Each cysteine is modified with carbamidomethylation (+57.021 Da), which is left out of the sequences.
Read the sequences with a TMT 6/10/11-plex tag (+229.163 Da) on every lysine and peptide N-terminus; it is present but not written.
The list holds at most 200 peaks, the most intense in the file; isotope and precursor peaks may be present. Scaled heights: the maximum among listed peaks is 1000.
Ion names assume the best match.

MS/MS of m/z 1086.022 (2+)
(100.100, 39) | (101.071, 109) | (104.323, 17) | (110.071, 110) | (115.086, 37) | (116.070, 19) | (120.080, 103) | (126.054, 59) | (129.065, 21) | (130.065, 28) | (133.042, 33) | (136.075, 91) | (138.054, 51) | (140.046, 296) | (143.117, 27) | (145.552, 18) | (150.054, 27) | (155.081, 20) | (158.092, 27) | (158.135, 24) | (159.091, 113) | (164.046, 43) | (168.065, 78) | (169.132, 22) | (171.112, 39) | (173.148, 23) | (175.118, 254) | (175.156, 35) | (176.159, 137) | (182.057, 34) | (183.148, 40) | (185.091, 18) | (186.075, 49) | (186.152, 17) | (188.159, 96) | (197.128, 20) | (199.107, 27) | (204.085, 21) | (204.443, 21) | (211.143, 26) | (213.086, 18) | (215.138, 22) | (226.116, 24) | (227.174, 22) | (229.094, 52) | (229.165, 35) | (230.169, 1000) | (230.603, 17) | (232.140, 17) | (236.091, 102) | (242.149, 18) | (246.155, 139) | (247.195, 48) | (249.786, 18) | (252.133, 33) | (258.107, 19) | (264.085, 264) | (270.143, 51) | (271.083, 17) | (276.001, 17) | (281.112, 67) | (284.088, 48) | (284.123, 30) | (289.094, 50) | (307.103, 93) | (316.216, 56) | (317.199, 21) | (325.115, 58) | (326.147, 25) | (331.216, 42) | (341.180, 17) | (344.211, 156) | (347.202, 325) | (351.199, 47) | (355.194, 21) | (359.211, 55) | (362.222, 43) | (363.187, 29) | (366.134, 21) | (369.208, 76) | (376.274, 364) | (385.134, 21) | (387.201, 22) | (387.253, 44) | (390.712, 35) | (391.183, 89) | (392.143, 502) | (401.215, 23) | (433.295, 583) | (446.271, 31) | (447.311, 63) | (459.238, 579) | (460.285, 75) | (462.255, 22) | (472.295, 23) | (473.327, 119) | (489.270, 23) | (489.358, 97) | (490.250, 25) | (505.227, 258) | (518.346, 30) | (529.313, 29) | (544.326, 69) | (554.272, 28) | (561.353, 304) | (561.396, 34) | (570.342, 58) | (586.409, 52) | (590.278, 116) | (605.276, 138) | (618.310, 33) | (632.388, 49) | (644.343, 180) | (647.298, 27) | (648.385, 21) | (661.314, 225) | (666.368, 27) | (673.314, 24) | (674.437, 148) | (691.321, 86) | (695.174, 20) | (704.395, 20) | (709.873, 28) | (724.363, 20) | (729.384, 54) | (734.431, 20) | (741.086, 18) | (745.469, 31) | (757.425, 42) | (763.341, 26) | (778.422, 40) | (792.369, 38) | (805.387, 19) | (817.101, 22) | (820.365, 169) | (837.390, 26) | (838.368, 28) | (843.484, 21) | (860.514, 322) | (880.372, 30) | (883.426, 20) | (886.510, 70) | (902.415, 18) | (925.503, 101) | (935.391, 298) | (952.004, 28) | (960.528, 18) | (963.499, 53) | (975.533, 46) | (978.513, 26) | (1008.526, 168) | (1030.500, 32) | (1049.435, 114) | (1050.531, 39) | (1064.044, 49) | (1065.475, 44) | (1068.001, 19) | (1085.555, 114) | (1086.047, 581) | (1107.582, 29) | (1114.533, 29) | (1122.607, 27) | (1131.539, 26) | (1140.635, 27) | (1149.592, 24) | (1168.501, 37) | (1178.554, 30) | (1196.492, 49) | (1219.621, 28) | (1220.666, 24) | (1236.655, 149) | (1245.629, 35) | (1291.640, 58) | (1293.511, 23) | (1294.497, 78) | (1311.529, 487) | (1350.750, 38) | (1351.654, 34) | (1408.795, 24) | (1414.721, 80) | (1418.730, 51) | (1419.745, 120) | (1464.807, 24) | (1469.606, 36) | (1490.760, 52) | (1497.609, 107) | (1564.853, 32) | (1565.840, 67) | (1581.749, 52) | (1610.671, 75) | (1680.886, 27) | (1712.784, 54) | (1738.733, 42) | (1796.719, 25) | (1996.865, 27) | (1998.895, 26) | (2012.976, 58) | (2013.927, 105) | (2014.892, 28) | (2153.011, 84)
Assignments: 376.274 y1, 433.295 y2, 561.353 y3, 674.437 y4, 860.514 y5, 975.533 y6, 1122.607 y7, 1236.655 y8, 1581.749 y11, 344.211 b1, 459.238 b2, 590.278 b3, 691.321 b4, 820.365 b5, 935.391 b6, 1049.435 b7, 1196.492 b8, 1311.529 b9, 1497.609 b10, 1738.733 b12, 544.326 y3-NH3, 843.484 y5-NH3, 1219.621 y8-NH3, 673.314 b4-H2O, 1293.511 b9-H2O, 1294.497 b9-NH3, 316.216 a1, 792.369 a5, 1168.501 a8, 1469.606 a10, 101.071 Imm-Q, 120.080 Imm-F, 159.091 Imm-W, 230.169 tag ion
Proposed sequence: NDMTEDNFDWLQGK
Probability: 0.99
Modified residues: only the fixed ones
Monoisotopic mass: 2170.0407 Da
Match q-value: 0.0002
Source protein: Uncharacterized protein (NEMVEDRAFT_v1g198667, A7RL30)
Protein positions: 1065-1078
Organism: Nematostella vectensis
Precursor neutral mass: 2170.029 Da
Stretches of unproven order: none

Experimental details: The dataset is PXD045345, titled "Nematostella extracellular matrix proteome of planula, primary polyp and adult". Taxonomy: Nematostella vectensis. Digestion: trypsin. Spectra were acquired on Q Exactive.